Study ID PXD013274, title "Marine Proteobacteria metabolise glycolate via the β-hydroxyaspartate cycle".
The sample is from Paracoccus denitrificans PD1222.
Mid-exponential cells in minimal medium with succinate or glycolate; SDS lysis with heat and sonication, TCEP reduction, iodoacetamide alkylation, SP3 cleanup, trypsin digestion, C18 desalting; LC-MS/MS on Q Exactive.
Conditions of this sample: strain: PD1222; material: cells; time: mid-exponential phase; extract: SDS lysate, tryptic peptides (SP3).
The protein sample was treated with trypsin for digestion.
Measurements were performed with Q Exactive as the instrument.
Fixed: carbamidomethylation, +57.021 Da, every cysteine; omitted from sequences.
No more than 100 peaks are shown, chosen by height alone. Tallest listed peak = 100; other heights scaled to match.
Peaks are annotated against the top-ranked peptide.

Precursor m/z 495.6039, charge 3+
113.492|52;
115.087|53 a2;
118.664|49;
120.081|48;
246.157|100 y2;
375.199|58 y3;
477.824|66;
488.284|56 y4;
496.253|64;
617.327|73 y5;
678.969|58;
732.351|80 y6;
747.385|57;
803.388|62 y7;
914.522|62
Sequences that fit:
#1 AALLEAIADEIEAR (prob. 90%)
Mods: none | Error: +1.1 ppm | Intensity explained: 51% | Backbone bonds with an ion: 6 of 13 | Taxon: Paracoccus denitrificans | Residues the ladder does not order: A1-I7, A13-R14